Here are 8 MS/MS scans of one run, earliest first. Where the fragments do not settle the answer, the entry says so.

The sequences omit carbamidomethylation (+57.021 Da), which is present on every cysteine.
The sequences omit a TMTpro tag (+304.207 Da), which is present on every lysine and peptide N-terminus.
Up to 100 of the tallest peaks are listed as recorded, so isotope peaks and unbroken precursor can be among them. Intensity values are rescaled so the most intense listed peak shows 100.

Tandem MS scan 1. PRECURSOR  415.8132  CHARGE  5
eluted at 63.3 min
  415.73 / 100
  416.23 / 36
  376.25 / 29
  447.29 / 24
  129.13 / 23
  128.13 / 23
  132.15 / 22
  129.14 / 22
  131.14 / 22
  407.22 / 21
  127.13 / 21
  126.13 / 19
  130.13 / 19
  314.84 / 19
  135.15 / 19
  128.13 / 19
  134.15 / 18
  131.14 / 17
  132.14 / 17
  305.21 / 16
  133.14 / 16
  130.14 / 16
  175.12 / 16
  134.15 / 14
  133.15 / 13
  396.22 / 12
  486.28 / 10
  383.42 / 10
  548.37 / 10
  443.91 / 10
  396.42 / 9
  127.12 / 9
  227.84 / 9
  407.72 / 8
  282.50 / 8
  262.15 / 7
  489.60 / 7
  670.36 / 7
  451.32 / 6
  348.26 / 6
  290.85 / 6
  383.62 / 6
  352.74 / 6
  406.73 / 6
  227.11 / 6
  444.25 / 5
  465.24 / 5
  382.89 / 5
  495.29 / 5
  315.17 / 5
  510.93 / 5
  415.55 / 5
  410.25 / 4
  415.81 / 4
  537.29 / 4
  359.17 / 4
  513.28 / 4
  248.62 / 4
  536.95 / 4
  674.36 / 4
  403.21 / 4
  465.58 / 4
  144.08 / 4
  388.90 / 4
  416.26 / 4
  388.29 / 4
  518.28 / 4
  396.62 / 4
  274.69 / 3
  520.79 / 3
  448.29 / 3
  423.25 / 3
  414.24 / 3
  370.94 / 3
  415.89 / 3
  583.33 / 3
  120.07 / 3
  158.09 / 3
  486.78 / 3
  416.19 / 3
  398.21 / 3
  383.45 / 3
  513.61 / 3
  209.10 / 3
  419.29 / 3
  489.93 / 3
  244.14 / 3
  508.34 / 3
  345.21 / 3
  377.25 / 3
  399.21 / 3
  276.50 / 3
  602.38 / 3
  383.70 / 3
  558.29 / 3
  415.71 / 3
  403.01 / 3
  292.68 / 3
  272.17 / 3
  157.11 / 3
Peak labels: 451.32 -> y1 +K | 548.37 -> y2 +P | 274.69 -> y2 2+ | 352.74 -> y3 2+ +R | 410.25 -> y4 2+ +D | 376.25 -> b1 +A | 447.29 -> b2 +A | 292.68 -> b3 2+ +H | 518.28 -> y6-H2O 2+ | 348.26 -> a1 | 419.29 -> a2 | 396.22 -> p-H3PO4 5+ | 403.01 -> p-CH4SO 5+ | 415.81 -> p 5+ | 359.17 -> int(RN[Deamidated]S) | 305.21 -> whole tag | 126.13 -> reporter | 127.12 -> reporter | 127.13 -> reporter | 128.13 -> reporter | 128.13 -> reporter | 129.13 -> reporter | 129.14 -> reporter | 130.13 -> reporter | 130.14 -> reporter | 131.14 -> reporter | 131.14 -> reporter | 132.14 -> reporter | 132.15 -> reporter | 133.14 -> reporter | 133.15 -> reporter | 134.15 -> reporter | 134.15 -> reporter | 135.15 -> reporter | 377.25 -> b1 isotope | 396.42 -> p-H3PO4 5+ isotope | 396.62 -> p-H3PO4 5+ 2nd isotope | 403.21 -> p-CH4SO 5+ isotope | 448.29 -> b2 isotope
Putative peptide: AAHS[Phospho]RN[Deamidated]SM[Oxidation]DRPK [0.40] / something else [0.60]

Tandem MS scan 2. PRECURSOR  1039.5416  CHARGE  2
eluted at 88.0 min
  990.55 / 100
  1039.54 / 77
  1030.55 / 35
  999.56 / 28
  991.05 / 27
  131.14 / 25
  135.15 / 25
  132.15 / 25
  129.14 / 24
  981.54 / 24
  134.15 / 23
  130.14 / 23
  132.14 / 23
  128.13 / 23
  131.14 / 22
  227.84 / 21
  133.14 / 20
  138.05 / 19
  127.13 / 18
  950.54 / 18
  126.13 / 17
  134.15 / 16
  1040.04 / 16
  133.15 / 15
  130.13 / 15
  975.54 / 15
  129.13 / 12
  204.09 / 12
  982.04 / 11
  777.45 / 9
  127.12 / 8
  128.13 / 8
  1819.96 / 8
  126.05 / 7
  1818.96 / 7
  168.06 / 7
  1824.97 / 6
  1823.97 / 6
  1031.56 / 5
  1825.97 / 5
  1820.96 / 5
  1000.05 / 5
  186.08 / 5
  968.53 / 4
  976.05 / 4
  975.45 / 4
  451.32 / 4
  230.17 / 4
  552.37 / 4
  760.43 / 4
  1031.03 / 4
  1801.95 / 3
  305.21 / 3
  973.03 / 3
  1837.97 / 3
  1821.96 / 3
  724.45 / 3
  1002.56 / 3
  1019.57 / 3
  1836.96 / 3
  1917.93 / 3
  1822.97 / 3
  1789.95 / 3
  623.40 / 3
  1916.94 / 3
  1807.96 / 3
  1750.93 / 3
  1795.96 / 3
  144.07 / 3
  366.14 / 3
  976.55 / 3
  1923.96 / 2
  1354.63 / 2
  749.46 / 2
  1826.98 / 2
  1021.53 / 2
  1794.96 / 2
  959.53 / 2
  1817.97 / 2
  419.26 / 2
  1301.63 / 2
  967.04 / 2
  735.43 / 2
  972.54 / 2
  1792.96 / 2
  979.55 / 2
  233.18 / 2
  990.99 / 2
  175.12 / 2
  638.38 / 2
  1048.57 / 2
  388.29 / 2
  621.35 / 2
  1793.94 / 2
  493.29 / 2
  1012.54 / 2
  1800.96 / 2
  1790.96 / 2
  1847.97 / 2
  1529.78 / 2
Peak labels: 451.32 -> y1 +K | 552.37 -> y2 +T | 623.40 -> y3 +A | 724.45 -> y4 +T | 950.54 -> y6 +PE | 1301.63 -> y9 +PSS[Phospho] | 493.29 -> b2 +ST | 621.35 -> b3 +Q | 777.45 -> b4 +R | 1354.63 -> b9 | 1019.57 -> y7-H3PO4 | 760.43 -> b4-NH3 | 1529.78 -> b12-H3PO4 | 749.46 -> a4 | 990.55 -> p-H3PO4 2+ | 1031.03 -> p-NH3 2+ | 1039.54 -> p 2+ | 305.21 -> whole tag | 126.13 -> reporter | 127.12 -> reporter | 127.13 -> reporter | 128.13 -> reporter | 128.13 -> reporter | 129.13 -> reporter | 129.14 -> reporter | 130.13 -> reporter | 130.14 -> reporter | 131.14 -> reporter | 131.14 -> reporter | 132.14 -> reporter | 132.15 -> reporter | 133.14 -> reporter | 133.15 -> reporter | 134.15 -> reporter | 134.15 -> reporter | 135.15 -> reporter | 991.05 -> p-H3PO4 2+ isotope | 1040.04 -> p 2+ isotope
Putative peptide: STQRPSS[Phospho]PETATK [0.99]

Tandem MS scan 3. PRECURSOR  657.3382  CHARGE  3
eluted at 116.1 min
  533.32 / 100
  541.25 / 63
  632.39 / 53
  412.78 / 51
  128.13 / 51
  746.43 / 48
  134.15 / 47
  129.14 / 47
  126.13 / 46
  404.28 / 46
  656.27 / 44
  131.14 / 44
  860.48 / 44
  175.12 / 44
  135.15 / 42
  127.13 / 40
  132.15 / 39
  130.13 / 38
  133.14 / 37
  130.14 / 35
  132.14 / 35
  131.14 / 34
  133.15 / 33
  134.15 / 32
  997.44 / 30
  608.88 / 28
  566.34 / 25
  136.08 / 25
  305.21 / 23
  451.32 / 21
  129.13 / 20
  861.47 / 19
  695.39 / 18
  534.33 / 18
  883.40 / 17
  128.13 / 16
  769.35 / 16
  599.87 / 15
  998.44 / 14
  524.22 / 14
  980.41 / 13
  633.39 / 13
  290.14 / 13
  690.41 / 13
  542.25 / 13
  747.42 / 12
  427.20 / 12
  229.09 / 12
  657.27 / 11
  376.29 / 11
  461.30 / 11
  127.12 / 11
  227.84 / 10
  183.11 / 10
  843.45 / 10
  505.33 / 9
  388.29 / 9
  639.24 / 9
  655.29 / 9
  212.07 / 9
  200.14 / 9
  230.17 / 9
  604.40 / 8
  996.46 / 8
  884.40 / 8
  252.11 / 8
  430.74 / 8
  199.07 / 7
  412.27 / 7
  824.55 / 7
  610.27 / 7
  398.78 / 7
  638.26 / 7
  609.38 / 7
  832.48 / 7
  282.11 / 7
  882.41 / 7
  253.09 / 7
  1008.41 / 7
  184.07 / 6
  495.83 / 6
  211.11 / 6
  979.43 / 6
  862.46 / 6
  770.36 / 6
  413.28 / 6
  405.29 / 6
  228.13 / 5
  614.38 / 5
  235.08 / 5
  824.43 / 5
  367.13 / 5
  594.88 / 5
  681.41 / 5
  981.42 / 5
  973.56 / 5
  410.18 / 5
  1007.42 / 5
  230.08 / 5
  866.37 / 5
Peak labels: 175.12 -> y1 +R | 290.14 -> y2 +D | 427.20 -> y3 +H | 541.25 -> y4 +N | 769.35 -> y6 +LN[Deamidated] | 883.40 -> y7 +N | 997.44 -> y8 +N | 404.28 -> b1 +V | 533.32 -> b2 +E | 632.39 -> b3 +V | 746.43 -> b4 +N | 860.48 -> b5 +N | 973.56 -> b6 +L | 410.18 -> y3-NH3 | 524.22 -> y4-NH3 | 638.26 -> y5-H2O | 639.24 -> y5-NH3 | 866.37 -> y7-NH3 | 979.43 -> y8-H2O | 980.41 -> y8-NH3 | 614.38 -> b3-H2O | 843.45 -> b5-NH3 | 376.29 -> a1 | 505.33 -> a2 | 604.40 -> a3 | 832.48 -> a5 | 200.14 -> int(NL-CO) | 228.13 -> int(NL) | 229.09 -> int(NN) | 230.08 -> int(N[Deamidated]N) | 252.11 -> int(NH) | 253.09 -> int(HD) | 367.13 -> int(N[Deamidated]NH) | 305.21 -> whole tag | 126.13 -> reporter | 127.12 -> reporter | 127.13 -> reporter | 128.13 -> reporter | 128.13 -> reporter | 129.13 -> reporter | 129.14 -> reporter | 130.13 -> reporter | 130.14 -> reporter | 131.14 -> reporter | 131.14 -> reporter | 132.14 -> reporter | 132.15 -> reporter | 133.14 -> reporter | 133.15 -> reporter | 134.15 -> reporter | 134.15 -> reporter | 135.15 -> reporter | 405.29 -> b1 isotope | 534.33 -> b2 isotope | 542.25 -> y4 isotope | 633.39 -> b3 isotope | 770.36 -> y6 isotope | 884.40 -> y7 isotope | 981.42 -> y8-NH3 isotope | 998.44 -> y8 isotope
Putative peptide: VEVNNLNNLN[Deamidated]NHDR [0.70] / VEVNNLNN[Deamidated]LNNHDR [0.20]
The doubt is over which residue is modified.

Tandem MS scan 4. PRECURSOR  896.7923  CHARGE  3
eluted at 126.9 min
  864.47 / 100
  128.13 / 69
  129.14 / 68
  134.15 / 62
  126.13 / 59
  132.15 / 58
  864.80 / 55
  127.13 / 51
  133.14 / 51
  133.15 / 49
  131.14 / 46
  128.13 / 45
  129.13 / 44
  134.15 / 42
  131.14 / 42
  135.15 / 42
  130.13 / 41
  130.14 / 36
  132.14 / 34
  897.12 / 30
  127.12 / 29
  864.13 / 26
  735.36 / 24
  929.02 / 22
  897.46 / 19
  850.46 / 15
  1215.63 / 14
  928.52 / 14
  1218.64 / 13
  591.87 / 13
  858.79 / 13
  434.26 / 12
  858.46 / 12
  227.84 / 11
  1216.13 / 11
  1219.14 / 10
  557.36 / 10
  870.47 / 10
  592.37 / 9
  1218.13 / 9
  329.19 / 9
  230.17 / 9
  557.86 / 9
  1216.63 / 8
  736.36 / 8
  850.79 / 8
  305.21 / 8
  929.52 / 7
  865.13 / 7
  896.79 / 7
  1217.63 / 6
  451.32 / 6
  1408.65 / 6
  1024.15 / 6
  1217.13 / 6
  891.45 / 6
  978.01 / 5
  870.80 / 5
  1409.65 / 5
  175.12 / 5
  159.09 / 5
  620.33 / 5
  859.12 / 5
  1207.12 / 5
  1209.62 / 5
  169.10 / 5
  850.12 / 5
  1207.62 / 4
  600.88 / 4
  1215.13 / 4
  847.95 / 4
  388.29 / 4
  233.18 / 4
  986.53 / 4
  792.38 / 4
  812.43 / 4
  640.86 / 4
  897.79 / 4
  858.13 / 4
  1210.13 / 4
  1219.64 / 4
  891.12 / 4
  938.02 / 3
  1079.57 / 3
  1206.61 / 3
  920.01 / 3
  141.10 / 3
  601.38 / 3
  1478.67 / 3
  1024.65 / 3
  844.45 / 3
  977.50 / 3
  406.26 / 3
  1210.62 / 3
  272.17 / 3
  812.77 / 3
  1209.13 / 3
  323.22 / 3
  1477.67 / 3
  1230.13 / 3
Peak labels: 175.12 -> y1 +R | 329.19 -> y3 +PG | 557.36 -> y7 2+ | 600.88 -> y8 2+ +S | 977.50 -> y15 2+ | 434.26 -> b1 +E | 620.33 -> b2 +W | 735.36 -> b3 +N[Deamidated] | 792.38 -> b4 +G | 591.87 -> y8-H2O 2+ | 928.52 -> y15-H3PO4 2+ | 1477.67 -> b11-H3PO4 | 406.26 -> a1 | 864.13 -> p-H3PO4 3+ | 891.12 -> p-NH3 3+ | 896.79 -> p 3+ | 159.09 -> W immonium | 305.21 -> whole tag | 126.13 -> reporter | 127.12 -> reporter | 127.13 -> reporter | 128.13 -> reporter | 128.13 -> reporter | 129.13 -> reporter | 129.14 -> reporter | 130.13 -> reporter | 130.14 -> reporter | 131.14 -> reporter | 131.14 -> reporter | 132.14 -> reporter | 132.15 -> reporter | 133.14 -> reporter | 133.15 -> reporter | 134.15 -> reporter | 134.15 -> reporter | 135.15 -> reporter | 557.86 -> y7 2+ isotope | 592.37 -> y8-H2O 2+ isotope | 601.38 -> y8 2+ isotope | 736.36 -> b3 isotope | 891.45 -> p-NH3 3+ isotope | 929.02 -> y15-H3PO4 2+ isotope | 929.52 -> y15-H3PO4 2+ 2nd isotope | 978.01 -> y15 2+ isotope | 1478.67 -> b11-H3PO4 isotope
Putative peptide: EWN[Deamidated]GVVSES[Phospho]DSPVKRPGR [0.80] / something else [0.20]

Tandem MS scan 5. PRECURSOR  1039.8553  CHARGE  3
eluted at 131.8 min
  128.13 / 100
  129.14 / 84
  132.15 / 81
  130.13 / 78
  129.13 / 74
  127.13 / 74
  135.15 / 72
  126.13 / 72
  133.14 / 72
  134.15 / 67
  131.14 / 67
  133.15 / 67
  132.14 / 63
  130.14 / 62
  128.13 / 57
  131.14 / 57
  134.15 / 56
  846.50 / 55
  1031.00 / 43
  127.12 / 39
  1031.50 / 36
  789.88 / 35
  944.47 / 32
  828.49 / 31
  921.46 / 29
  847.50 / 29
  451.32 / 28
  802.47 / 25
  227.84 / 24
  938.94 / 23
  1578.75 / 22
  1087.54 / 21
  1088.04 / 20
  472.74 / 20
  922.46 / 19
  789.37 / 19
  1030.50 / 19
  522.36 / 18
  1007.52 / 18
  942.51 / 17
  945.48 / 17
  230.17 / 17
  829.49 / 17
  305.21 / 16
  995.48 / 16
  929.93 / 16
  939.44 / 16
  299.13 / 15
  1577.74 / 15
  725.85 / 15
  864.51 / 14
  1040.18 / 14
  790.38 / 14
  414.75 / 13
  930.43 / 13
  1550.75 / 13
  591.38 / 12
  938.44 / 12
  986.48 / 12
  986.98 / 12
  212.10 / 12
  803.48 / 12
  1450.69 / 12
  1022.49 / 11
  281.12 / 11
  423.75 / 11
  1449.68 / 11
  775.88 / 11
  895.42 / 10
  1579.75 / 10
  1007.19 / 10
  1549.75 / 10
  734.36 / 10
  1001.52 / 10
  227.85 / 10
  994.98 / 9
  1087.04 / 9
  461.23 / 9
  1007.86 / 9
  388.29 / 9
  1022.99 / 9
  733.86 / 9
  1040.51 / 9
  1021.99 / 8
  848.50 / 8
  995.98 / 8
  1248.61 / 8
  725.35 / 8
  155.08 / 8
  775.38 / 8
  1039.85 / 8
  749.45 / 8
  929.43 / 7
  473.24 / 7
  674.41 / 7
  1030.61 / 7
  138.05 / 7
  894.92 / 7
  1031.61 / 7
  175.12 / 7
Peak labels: 451.32 -> y1 +K | 522.36 -> y2 +A | 944.47 -> y6 | 472.74 -> y6 2+ | 921.46 -> b5 | 461.23 -> b5 2+ | 1248.61 -> b8 +QQA | 1449.68 -> b10 +SN | 725.35 -> b10 2+ | 1577.74 -> b11 +Q | 789.37 -> b11 2+ | 894.92 -> b13 2+ +PN | 938.44 -> b14 2+ +S | 994.98 -> b15 2+ +I | 1030.50 -> b16 2+ +A | 1087.04 -> b17 2+ +L | 591.38 -> y3-H3PO4 | 749.45 -> y5-H3PO4 | 846.50 -> y6-H3PO4 | 423.75 -> y6-H3PO4 2+ | 1030.61 -> y8-H3PO4 | 929.43 -> b14-H2O 2+ | 986.48 -> b15-NH3 2+ | 1021.99 -> b16-NH3 2+ | 1549.75 -> a11 | 155.08 -> int(PG) | 212.10 -> int(PN) | 281.12 -> int(PNS-H2O) | 299.13 -> int(PNS) | 305.21 -> whole tag | 126.13 -> reporter | 127.12 -> reporter | 127.13 -> reporter | 128.13 -> reporter | 128.13 -> reporter | 129.13 -> reporter | 129.14 -> reporter | 130.13 -> reporter | 130.14 -> reporter | 131.14 -> reporter | 131.14 -> reporter | 132.14 -> reporter | 132.15 -> reporter | 133.14 -> reporter | 133.15 -> reporter | 134.15 -> reporter | 134.15 -> reporter | 135.15 -> reporter | 473.24 -> y6 2+ isotope | 725.85 -> b10 2+ isotope | 789.88 -> b11 2+ isotope | 790.38 -> b11 2+ 2nd isotope | 847.50 -> y6-H3PO4 isotope | 848.50 -> y6-H3PO4 2nd isotope | 895.42 -> b13 2+ isotope | 922.46 -> b5 isotope | 929.93 -> b14-H2O 2+ isotope | 930.43 -> b14-H2O 2+ 2nd isotope | 938.94 -> b14 2+ isotope | 939.44 -> b14 2+ 2nd isotope | 945.48 -> y6 isotope | 986.98 -> b15-NH3 2+ isotope | 995.48 -> b15 2+ isotope | 995.98 -> b15 2+ 2nd isotope | 1022.49 -> b16-NH3 2+ isotope | 1022.99 -> b16-NH3 2+ 2nd isotope | 1031.00 -> b16 2+ isotope | 1031.50 -> b16 2+ 2nd isotope | 1031.61 -> y8-H3PO4 isotope | 1087.54 -> b17 2+ isotope | 1088.04 -> b17 2+ 2nd isotope | 1450.69 -> b10 isotope | 1550.75 -> a11 isotope | 1578.75 -> b11 isotope | 1579.75 -> b11 2nd isotope
Putative peptide: SREEDQQASNQPNSIALPGTS[Phospho]AK at M+1 [0.95]

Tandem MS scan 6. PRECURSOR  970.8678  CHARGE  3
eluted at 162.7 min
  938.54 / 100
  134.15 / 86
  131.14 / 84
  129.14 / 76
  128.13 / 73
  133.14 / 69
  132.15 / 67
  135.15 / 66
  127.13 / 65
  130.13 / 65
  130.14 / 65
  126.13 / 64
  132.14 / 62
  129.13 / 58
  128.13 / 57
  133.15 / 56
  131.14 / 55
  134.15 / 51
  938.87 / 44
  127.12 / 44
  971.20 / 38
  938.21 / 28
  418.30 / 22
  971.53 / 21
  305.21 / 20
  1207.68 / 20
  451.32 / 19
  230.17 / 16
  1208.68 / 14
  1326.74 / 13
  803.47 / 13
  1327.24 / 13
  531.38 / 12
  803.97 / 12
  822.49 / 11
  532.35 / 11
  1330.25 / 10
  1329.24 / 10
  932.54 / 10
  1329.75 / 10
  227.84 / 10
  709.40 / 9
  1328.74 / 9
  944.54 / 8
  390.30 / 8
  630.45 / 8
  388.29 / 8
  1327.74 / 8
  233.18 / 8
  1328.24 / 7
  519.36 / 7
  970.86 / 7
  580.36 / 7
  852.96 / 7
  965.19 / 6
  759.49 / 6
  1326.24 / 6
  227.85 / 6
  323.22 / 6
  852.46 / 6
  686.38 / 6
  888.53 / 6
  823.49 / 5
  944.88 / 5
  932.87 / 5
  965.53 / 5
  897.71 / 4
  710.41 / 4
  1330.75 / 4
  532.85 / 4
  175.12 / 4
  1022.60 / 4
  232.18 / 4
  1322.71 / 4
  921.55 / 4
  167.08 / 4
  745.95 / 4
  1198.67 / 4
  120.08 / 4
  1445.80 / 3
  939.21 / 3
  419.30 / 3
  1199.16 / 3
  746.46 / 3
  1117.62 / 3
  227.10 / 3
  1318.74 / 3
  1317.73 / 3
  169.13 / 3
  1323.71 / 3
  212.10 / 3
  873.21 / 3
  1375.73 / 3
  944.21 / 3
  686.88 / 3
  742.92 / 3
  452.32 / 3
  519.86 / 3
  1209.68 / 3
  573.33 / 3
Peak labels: 451.32 -> y1 +K | 580.36 -> y2 +E | 709.40 -> y3 +E | 822.49 -> y4 +I | 921.55 -> y5 +V | 1022.60 -> y6 +T | 1207.68 -> y8 +GQ | 1322.71 -> y9 +N[Deamidated] | 418.30 -> b1 +I | 531.38 -> b2 +I | 630.45 -> b3 +V | 759.49 -> b4 +E | 888.53 -> b5 +E | 852.46 -> b9 2+ | 745.95 -> b8-H3PO4 2+ | 803.47 -> b9-H3PO4 2+ | 390.30 -> a1 | 938.21 -> p-H3PO4 3+ | 965.19 -> p-NH3 3+ | 970.86 -> p 3+ | 305.21 -> whole tag | 126.13 -> reporter | 127.12 -> reporter | 127.13 -> reporter | 128.13 -> reporter | 128.13 -> reporter | 129.13 -> reporter | 129.14 -> reporter | 130.13 -> reporter | 130.14 -> reporter | 131.14 -> reporter | 131.14 -> reporter | 132.14 -> reporter | 132.15 -> reporter | 133.14 -> reporter | 133.15 -> reporter | 134.15 -> reporter | 134.15 -> reporter | 135.15 -> reporter | 419.30 -> b1 isotope | 452.32 -> y1 isotope | 710.41 -> y3 isotope | 746.46 -> b8-H3PO4 2+ isotope | 803.97 -> b9-H3PO4 2+ isotope | 823.49 -> y4 isotope | 852.96 -> b9 2+ isotope | 965.53 -> p-NH3 3+ isotope | 1208.68 -> y8 isotope | 1209.68 -> y8 2nd isotope | 1323.71 -> y9 isotope
Putative peptide: IIVEETKS[Phospho]N[Deamidated]GQTVIEEK [0.90]

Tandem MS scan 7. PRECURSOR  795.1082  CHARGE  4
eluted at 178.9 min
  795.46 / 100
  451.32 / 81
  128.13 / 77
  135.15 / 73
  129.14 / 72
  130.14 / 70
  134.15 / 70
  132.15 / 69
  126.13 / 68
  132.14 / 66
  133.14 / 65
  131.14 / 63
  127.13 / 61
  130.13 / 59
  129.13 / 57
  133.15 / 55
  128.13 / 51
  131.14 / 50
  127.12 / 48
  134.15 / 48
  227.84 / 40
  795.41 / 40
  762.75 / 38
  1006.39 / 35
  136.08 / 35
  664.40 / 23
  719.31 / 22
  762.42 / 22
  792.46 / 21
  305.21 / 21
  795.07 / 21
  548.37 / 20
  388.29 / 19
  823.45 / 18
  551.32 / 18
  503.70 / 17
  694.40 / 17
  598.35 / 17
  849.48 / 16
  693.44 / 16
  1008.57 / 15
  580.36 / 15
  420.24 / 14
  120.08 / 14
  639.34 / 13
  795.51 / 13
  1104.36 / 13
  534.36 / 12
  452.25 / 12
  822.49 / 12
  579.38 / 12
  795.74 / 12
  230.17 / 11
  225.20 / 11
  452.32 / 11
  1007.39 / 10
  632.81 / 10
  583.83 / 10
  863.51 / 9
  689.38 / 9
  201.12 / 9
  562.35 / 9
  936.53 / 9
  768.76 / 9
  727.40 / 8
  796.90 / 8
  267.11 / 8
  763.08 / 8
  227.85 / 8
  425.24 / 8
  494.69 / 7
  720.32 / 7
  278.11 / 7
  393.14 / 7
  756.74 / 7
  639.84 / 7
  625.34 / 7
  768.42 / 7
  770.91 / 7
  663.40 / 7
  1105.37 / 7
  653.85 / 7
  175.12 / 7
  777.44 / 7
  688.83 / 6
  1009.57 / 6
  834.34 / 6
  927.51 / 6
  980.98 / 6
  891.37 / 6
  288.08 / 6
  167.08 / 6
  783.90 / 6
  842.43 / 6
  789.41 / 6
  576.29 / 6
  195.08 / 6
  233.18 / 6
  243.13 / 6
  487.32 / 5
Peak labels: 451.32 -> y1 +K | 598.35 -> y2 +M[Oxidation] | 727.40 -> y3 +E | 927.51 -> y5 +SL | 653.85 -> y8 2+ +HEL | 842.43 -> y11 2+ +DYV | 980.98 -> y13 2+ +NY | 420.24 -> b1 +D | 1104.36 -> b7 | 534.36 -> y2-CH4SO | 663.40 -> y3-CH4SO | 823.45 -> y4-NH3 | 863.51 -> y5-CH4SO | 719.31 -> b4-H3PO4 | 834.34 -> b5-H3PO4 | 891.37 -> b6-H3PO4 | 1006.39 -> b7-H3PO4 | 288.08 -> int(DN[Deamidated]G) | 393.14 -> int(NYD) | 136.08 -> Y immonium | 305.21 -> whole tag | 126.13 -> reporter | 127.12 -> reporter | 127.13 -> reporter | 128.13 -> reporter | 128.13 -> reporter | 129.13 -> reporter | 129.14 -> reporter | 130.13 -> reporter | 130.14 -> reporter | 131.14 -> reporter | 131.14 -> reporter | 132.14 -> reporter | 132.15 -> reporter | 133.14 -> reporter | 133.15 -> reporter | 134.15 -> reporter | 134.15 -> reporter | 135.15 -> reporter | 452.32 -> y1 isotope | 720.32 -> b4-H3PO4 isotope | 1007.39 -> b7-H3PO4 isotope | 1105.37 -> b7 isotope
Putative peptide: DDS[Phospho]DN[Deamidated]GDINYDYVHELSLEM[Oxidation]K [0.90]

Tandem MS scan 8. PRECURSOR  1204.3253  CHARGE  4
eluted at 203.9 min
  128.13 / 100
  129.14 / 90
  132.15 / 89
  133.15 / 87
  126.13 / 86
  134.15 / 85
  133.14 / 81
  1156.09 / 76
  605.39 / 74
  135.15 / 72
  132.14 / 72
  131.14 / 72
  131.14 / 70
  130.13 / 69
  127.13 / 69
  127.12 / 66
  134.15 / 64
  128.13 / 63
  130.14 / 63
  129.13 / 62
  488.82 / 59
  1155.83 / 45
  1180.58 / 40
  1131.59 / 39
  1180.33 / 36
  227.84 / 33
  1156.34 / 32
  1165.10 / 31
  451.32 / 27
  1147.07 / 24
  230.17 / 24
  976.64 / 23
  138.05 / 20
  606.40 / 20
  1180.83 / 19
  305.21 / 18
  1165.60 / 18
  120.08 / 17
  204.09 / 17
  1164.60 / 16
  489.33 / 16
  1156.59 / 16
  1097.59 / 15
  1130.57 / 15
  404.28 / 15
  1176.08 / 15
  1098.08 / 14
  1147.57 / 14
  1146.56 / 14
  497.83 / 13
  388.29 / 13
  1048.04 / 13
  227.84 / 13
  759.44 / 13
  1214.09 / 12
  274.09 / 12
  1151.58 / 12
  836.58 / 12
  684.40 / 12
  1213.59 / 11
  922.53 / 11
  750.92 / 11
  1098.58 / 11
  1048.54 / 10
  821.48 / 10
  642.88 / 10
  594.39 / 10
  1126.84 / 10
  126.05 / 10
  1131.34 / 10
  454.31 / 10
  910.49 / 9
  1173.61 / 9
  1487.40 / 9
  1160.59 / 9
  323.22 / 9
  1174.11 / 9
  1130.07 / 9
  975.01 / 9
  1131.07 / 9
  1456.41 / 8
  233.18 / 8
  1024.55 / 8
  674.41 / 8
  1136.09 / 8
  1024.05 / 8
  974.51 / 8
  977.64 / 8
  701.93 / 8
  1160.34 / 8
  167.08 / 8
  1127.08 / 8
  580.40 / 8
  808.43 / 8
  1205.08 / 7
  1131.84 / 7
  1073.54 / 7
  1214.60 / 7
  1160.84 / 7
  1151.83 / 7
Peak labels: 451.32 -> y1 +K | 605.39 -> y3 +PG | 404.28 -> b1 +V | 836.58 -> b2 +K | 454.31 -> b3 2+ +A | 642.88 -> b6 2+ +S[Phospho]PI | 674.41 -> y4-H3PO4 | 821.48 -> y5-H3PO4 | 922.53 -> y6-H3PO4 | 1024.05 -> y13-H3PO4 2+ | 1173.61 -> y16-H3PO4 2+ | 1213.59 -> y16-H2O 2+ | 976.64 -> b4-H3PO4 | 488.82 -> b4-H3PO4 2+ | 684.40 -> b7-H3PO4 2+ | 120.08 -> F immonium | 305.21 -> whole tag | 126.13 -> reporter | 127.12 -> reporter | 127.13 -> reporter | 128.13 -> reporter | 128.13 -> reporter | 129.13 -> reporter | 129.14 -> reporter | 130.13 -> reporter | 130.14 -> reporter | 131.14 -> reporter | 131.14 -> reporter | 132.14 -> reporter | 132.15 -> reporter | 133.14 -> reporter | 133.15 -> reporter | 134.15 -> reporter | 134.15 -> reporter | 135.15 -> reporter | 489.33 -> b4-H3PO4 2+ isotope | 606.40 -> y3 isotope | 977.64 -> b4-H3PO4 isotope | 1024.55 -> y13-H3PO4 2+ isotope | 1174.11 -> y16-H3PO4 2+ isotope | 1214.09 -> y16-H2O 2+ isotope | 1214.60 -> y16-H2O 2+ 2nd isotope
Putative peptide: VKAS[Phospho]PIT[Phospho]NDGEDEFVPSDGLDKDEYTFS[Phospho]PGK [0.60] / VKAS[Phospho]PITNDGEDEFVPS[Phospho]DGLDKDEYTFS[Phospho]PGK [0.40]
The doubt is over which residue is modified.

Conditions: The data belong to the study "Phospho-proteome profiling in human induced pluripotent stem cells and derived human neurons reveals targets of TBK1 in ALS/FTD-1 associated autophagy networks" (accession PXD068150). The sample was taken from Homo sapiens. Sample conditions: method: TMTpro 18-plex, Orbitrap HCD MS2. The digest was prepared with trypsin. The experiment used HCD for fragmentation.